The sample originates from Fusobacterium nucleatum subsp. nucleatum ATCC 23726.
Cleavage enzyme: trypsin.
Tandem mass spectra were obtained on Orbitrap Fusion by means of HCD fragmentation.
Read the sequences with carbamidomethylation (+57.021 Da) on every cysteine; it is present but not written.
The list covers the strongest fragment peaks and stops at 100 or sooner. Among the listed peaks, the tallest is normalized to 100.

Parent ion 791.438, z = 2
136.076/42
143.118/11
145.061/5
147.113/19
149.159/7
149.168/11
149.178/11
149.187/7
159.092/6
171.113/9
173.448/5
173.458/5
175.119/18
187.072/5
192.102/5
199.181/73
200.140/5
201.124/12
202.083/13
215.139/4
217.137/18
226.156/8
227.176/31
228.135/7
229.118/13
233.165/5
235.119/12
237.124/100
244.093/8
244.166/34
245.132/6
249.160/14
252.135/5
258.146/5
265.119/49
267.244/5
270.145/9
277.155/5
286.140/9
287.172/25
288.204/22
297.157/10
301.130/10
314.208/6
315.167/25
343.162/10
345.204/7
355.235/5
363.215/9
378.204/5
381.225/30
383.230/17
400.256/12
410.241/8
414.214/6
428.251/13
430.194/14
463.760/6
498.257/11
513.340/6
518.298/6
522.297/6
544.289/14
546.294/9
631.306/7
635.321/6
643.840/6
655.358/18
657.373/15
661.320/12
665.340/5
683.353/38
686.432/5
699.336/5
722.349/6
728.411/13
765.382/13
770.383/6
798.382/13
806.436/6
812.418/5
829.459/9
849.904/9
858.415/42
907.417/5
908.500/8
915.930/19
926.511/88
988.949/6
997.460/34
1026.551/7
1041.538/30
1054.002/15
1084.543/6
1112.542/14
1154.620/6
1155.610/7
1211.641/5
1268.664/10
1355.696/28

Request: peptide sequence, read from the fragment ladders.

Charge 2+ and m/z 791.438 put the neutral mass of the precursor at 1580.861 Da.

y fragments, read from the C-terminus, starting with one water and one proton (19.018):
y1 147.113: +128.095 = K
y2 244.166: +97.053 = P
y3 381.225: +137.059 = H
y4 544.289: +163.064 = Y
y5 657.373: +113.084 = L/I
y6 728.411: +71.038 = A
y7 829.459: +101.048 = T
y8 926.511: +97.052 = P
y9 1041.538: +115.027 = D
y10 1154.620: +113.082 = L/I
y11 1211.641: +57.021 = G
y12 1268.664: +57.023 = G
y13 1355.696: +87.032 = S
Whole peptide (MH+) minus the last y ion: 226.17 = a gap consistent with L/I + L/I

b ladder from the N-terminus, baseline proton = 1.007:
b2 227.176: +226.169 = a gap consistent with L/I + L/I
b3 314.208: +87.032 = S
b? 428.251: +114.043 = a gap consistent with N, or G + G

Partial sequence: (226.169 Da)SGGLDPTALYHPK. Any L could be I.

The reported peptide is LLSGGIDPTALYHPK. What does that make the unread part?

226.169: LL, 226.168 by calculation
The peptide's calculated mass is 1580.856 Da.

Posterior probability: 0.99
Annotation: 136.08 -> imm Y, 147.11 -> y1, 199.18 -> a2, 202.08 -> internal SGG, 226.16 -> y2-H2O, 227.18 -> b2, 228.14 -> internal GGI, 244.17 -> y2, 252.14 -> internal PTA-H2O, 258.15 -> internal LSG, 270.15 -> internal PTA, 286.14 -> internal GID, 314.21 -> b3, 315.17 -> internal LSGG, 343.16 -> internal GGID, 363.22 -> y3-H2O, 381.23 -> y3, 383.23 -> internal PTAL, 400.26 -> a5, 410.24 -> b5-H2O, 414.21 -> internal LYH, 428.25 -> b5, 463.76 -> y8++, 544.29 -> y4, 546.29 -> internal PTALY, 657.37 -> y5, 683.35 -> internal PTALYH, 728.41 -> y6, 829.46 -> y7, 908.50 -> y8-H2O, 926.51 -> y8, 1041.54 -> y9, 1154.62 -> y10, 1211.64 -> y11, 1268.66 -> y12, 1355.70 -> y13